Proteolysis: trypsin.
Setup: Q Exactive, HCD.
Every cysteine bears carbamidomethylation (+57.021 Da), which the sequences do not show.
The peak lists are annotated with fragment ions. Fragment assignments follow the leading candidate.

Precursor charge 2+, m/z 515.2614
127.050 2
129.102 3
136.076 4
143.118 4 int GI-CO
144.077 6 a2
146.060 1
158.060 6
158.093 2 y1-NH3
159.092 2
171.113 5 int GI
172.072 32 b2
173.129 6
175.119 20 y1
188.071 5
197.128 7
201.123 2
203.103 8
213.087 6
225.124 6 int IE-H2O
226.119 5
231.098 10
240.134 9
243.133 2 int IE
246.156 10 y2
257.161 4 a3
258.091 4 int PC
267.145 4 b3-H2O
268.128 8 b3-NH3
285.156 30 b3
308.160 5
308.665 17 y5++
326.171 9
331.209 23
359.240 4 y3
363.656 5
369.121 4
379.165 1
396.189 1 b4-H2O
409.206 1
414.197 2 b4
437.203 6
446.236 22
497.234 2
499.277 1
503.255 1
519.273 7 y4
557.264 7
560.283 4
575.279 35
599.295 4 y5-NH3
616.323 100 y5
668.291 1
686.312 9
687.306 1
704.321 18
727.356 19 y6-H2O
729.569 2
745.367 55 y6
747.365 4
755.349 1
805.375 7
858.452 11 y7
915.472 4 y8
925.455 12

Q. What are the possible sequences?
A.
- NGIEPCIAR, probability 99%

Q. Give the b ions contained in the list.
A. b2, b3 and b4.